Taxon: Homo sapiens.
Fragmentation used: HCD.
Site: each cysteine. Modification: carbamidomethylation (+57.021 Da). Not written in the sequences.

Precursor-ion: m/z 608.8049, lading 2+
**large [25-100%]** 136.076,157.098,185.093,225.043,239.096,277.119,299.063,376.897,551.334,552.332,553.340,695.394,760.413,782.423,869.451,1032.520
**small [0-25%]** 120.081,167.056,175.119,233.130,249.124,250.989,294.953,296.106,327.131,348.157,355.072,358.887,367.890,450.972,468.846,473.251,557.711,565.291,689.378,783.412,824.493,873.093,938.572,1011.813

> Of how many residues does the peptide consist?
10 residues long.

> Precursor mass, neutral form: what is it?
1215.595 Da, calculated as (m/z − 1.00728) × 2.

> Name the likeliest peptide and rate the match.
SPYSSPFYIR, probability 0.99

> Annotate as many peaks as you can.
{"imm(F)": 120.081, "imm(Y)": 136.076, "a_2": 157.098, "y_1": 175.119, "b_2": 185.093, "b_3": 348.157, "y_9^2+": 565.291, "y_5": 695.394, "y_6": 782.423, "y_7": 869.451, "y_8": 1032.520}

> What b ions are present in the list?
b2 and b3.

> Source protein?
Protein FAM163A (FAM163A, Q96GL9), residues 99 to 108.

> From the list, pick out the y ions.
y1, y5, y6, y7, y8 and y9.

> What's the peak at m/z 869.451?
Peak m/z 869.451 -> y_7: the last 7 residues (SSPFYIR), charge 1+.